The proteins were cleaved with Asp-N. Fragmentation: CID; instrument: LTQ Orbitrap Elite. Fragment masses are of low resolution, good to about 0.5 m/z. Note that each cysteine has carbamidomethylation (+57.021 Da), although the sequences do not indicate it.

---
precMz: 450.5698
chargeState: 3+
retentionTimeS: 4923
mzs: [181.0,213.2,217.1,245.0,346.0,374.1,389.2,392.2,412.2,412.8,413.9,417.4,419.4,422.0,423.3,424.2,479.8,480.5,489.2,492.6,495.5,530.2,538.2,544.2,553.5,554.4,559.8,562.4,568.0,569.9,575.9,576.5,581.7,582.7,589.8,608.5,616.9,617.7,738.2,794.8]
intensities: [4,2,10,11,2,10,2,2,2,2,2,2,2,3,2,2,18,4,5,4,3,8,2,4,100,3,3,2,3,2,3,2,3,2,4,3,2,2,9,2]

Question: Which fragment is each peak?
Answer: y4 489.2 | y8(2+) 479.8 | y9(2+) +F 553.5 | b2 +DE 245.0 | b3 +F 392.2 | b9(2+) 559.8 | b3-H2O 374.1 | a2 217.1

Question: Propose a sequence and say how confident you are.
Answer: DEFVKELEKNV, 99%

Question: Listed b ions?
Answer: b2, b3 and b9.

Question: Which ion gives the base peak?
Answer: Ion: y9(2+). m/z: 553.5. Corresponds to the last 9 residues (FVKELEKNV), charge 2+.

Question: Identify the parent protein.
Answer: ATP synthase subunit e, mitochondrial (tim11, Q9URV6), residues 82 to 92.